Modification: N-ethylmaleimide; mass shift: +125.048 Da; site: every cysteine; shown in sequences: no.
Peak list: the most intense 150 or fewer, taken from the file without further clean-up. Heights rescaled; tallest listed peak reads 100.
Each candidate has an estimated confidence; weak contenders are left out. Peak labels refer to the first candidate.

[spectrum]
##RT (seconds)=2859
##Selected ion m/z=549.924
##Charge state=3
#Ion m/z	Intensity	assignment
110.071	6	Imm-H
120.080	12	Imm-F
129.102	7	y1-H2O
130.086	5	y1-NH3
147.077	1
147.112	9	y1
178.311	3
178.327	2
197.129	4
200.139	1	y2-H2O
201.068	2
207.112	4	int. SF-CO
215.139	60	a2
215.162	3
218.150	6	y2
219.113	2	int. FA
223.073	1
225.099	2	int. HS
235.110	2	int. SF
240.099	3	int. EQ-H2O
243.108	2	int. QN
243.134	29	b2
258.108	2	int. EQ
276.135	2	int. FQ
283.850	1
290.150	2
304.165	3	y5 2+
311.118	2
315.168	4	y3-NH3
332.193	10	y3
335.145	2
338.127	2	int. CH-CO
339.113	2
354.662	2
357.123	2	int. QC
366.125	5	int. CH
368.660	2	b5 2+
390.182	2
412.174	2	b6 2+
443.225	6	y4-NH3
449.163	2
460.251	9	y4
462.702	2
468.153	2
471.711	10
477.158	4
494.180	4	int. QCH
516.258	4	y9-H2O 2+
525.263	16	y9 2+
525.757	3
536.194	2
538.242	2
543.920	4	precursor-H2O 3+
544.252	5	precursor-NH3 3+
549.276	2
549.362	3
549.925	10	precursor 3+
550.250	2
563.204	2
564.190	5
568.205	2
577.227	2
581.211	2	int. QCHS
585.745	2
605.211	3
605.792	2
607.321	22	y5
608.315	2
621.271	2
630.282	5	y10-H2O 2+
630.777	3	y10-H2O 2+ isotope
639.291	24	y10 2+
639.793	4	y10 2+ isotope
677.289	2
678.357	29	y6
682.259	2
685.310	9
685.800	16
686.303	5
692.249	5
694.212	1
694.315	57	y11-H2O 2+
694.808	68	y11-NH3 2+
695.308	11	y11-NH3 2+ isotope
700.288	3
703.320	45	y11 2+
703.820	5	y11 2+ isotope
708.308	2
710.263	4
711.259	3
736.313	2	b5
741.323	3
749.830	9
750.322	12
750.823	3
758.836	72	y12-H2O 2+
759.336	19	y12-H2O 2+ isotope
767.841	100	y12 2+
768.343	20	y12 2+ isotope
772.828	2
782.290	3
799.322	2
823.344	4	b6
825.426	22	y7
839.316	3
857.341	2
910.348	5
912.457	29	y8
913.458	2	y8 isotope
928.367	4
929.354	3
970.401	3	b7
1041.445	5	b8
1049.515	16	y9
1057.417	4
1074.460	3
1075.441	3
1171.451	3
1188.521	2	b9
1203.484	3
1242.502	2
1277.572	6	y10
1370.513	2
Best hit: LEQCHSFAFQNAK
Assignment confidence: confident
Chemical formula: C73H106N20O22S
Intensity explained: 80%
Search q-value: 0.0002
Neutral mass: 1646.750 Da

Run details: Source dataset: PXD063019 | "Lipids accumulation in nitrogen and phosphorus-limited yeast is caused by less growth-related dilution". The study covers Yarrowia lipolytica and Rhodotorula toruloides. Protein cleavage by trypsin. MS2 fragmentation method: HCD.